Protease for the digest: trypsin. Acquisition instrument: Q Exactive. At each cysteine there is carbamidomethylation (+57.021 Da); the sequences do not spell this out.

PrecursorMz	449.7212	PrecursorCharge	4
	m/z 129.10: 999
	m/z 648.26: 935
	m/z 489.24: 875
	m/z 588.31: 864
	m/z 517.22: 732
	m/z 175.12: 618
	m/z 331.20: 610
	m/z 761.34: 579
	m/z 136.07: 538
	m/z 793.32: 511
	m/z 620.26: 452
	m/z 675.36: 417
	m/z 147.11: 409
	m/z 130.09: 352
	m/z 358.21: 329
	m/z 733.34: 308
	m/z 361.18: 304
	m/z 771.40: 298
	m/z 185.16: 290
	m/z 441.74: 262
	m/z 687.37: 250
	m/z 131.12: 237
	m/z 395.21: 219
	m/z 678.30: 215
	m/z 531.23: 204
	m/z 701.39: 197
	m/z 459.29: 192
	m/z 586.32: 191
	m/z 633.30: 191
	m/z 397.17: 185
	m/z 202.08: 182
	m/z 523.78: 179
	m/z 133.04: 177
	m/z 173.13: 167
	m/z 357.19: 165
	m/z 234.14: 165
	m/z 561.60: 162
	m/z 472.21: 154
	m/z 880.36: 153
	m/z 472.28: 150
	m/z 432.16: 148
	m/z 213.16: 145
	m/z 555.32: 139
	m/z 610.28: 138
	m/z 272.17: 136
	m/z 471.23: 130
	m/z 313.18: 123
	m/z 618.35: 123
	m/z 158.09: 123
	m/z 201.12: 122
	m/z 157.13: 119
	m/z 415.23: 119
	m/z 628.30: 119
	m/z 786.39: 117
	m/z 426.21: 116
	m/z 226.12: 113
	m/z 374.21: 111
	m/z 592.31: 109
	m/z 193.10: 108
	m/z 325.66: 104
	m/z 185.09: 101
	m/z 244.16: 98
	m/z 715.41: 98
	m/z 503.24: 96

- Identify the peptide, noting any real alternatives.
  LCDRVFDSQTDKPSK
Confidence in the match: 99%
Alternatives: none

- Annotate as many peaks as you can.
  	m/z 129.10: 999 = y1-H2O
	m/z 648.26: 935 = unassigned
	m/z 489.24: 875 = unassigned
	m/z 588.31: 864 = unassigned
	m/z 517.22: 732 = unassigned
	m/z 175.12: 618 = unassigned
	m/z 331.20: 610 = y3
	m/z 761.34: 579 = unassigned
	m/z 136.07: 538 = unassigned
	m/z 793.32: 511 = unassigned
	m/z 620.26: 452 = unassigned
	m/z 675.36: 417 = y6
	m/z 147.11: 409 = y1
	m/z 130.09: 352 = y1-NH3
	m/z 358.21: 329 = unassigned
	m/z 733.34: 308 = unassigned
	m/z 361.18: 304 = unassigned
	m/z 771.40: 298 = unassigned
	m/z 185.16: 290 = unassigned
	m/z 441.74: 262 = unassigned
	m/z 687.37: 250 = unassigned
	m/z 131.12: 237 = unassigned
	m/z 395.21: 219 = unassigned
	m/z 678.30: 215 = unassigned
	m/z 531.23: 204 = unassigned
	m/z 701.39: 197 = unassigned
	m/z 459.29: 192 = y4
	m/z 586.32: 191 = unassigned
	m/z 633.30: 191 = unassigned
	m/z 397.17: 185 = unassigned
	m/z 202.08: 182 = unassigned
	m/z 523.78: 179 = unassigned
	m/z 133.04: 177 = immonium C(cam)
	m/z 173.13: 167 = unassigned
	m/z 357.19: 165 = unassigned
	m/z 234.14: 165 = y2
	m/z 561.60: 162 = y14+++
	m/z 472.21: 154 = unassigned
	m/z 880.36: 153 = unassigned
	m/z 472.28: 150 = unassigned
	m/z 432.16: 148 = unassigned
	m/z 213.16: 145 = unassigned
	m/z 555.32: 139 = unassigned
	m/z 610.28: 138 = unassigned
	m/z 272.17: 136 = unassigned
	m/z 471.23: 130 = unassigned
	m/z 313.18: 123 = y3-H2O
	m/z 618.35: 123 = unassigned
	m/z 158.09: 123 = unassigned
	m/z 201.12: 122 = unassigned
	m/z 157.13: 119 = unassigned
	m/z 415.23: 119 = unassigned
	m/z 628.30: 119 = unassigned
	m/z 786.39: 117 = y7-NH3
	m/z 426.21: 116 = unassigned
	m/z 226.12: 113 = unassigned
	m/z 374.21: 111 = unassigned
	m/z 592.31: 109 = unassigned
	m/z 193.10: 108 = unassigned
	m/z 325.66: 104 = unassigned
	m/z 185.09: 101 = unassigned
	m/z 244.16: 98 = unassigned
	m/z 715.41: 98 = unassigned
	m/z 503.24: 96 = y9++
Likely interfering peptide: RAECMLVQADR (3+, m/z 450.22): y1 = 175.12, b3 = 357.19, y3 = 361.18, y4 = 489.24, b4 = 517.22, y5 = 588.31, b5 = 648.26, y6 = 701.39, b6 = 761.34